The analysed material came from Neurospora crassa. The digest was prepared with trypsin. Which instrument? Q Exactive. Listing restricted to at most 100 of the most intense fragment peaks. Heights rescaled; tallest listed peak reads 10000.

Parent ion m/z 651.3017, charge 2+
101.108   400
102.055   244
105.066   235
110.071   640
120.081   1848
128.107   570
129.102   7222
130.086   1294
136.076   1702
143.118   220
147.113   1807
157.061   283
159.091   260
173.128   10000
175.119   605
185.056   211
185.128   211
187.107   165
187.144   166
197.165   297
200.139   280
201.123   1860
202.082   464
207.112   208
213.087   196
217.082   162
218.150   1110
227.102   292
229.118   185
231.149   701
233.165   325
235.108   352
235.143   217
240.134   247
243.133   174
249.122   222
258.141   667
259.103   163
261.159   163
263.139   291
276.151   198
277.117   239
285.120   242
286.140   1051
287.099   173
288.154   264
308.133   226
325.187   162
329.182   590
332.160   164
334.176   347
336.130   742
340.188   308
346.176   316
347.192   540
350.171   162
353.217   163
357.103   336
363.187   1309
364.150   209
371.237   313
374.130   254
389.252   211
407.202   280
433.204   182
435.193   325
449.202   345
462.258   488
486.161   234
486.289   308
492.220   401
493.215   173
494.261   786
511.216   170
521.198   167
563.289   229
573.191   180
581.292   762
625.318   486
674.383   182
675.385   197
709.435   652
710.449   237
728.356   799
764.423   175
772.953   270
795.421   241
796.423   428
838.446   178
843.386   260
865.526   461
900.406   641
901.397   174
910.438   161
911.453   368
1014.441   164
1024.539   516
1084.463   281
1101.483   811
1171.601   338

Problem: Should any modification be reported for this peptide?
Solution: Nope.

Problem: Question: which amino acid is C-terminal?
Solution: K, that is, lysine.

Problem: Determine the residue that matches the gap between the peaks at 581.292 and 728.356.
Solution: A difference of 147.064 is observed; it matches phenylalanine (F), residue mass 147.068.

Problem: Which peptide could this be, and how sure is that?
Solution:
* SISNGDFSFEAK: 99%

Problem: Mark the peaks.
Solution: 101.11 = Imm-K, 102.06 = Imm-E, 120.08 = Imm-F, 129.10 = y_1-H2O, 130.09 = y_1-NH3, 147.11 = y_1, 173.13 = a_2, 200.14 = y_2-H2O, 201.12 = b_2, 202.08 = internal SN, 207.11 = internal FS-CO, 218.15 = y_2, 235.11 = internal FS, 249.12 = internal FE-CO, 259.10 = internal SNG, 277.12 = internal FE, 287.10 = internal NGD, 288.15 = b_3, 329.18 = y_3-H2O, 347.19 = y_3, 364.15 = internal SFE, 374.13 = internal SNGD, 494.26 = y_4, 511.22 = internal FSFE, 563.29 = y_5-H2O, 581.29 = y_5, 728.36 = y_6, 843.39 = y_7, 900.41 = y_8, 1014.44 = y_9, 1084.46 = b_10, 1101.48 = y_10

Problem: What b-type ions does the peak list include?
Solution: b2, b3 and b10.

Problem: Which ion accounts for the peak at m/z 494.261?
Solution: m/z 494.261 is identified as y_4, representing the last 4 residues (FEAK), charge 1+.